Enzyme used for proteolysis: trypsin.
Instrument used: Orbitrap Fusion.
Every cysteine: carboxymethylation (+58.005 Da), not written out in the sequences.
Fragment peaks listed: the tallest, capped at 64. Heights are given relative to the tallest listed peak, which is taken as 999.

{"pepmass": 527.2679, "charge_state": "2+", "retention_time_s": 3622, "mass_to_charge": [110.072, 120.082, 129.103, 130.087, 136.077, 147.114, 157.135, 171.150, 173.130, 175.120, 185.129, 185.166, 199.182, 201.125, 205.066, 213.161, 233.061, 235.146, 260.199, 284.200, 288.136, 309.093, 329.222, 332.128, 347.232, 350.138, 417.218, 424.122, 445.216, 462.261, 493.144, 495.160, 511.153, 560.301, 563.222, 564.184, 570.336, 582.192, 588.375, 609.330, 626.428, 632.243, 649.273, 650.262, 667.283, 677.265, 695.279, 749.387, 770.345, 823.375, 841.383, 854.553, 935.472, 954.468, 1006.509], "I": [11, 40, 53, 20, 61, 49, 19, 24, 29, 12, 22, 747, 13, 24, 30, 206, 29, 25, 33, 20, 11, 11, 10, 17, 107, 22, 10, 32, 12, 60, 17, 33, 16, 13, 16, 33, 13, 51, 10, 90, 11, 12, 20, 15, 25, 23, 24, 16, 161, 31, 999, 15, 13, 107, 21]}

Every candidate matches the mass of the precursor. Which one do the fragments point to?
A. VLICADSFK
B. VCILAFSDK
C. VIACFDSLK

Chosen: C (VIACFDSLK). The b and y ion matches total 4 for A, 2 for B and 11 for C.

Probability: 99%
Assignments: 841.383 y7 | 185.166 a2 | 213.161 b2 | 770.345 y6 | 347.232 y3 | 954.468 y8 | 609.330 y5 | 462.261 y4 | 129.103 y1-H2O | 147.114 y1 | 120.082 immonium F | 260.199 y2 | 495.160 int(ACFD) | 424.122 int(CFD) | 823.375 y7-H2O | 205.066 int(AC-CO) | 233.061 int(AC) | 173.130 int(SL-CO) | 201.125 int(SL) | 185.129 int(IA) | 350.138 int(FDS) | 284.200 b3 | 130.087 y1-NH3 | 157.135 int(IA-CO) | 332.128 int(FDS-H2O) | 511.153 int(CFDS) | 445.216 b4 | 309.093 int(CF) | 329.222 y3-H2O | 417.218 a4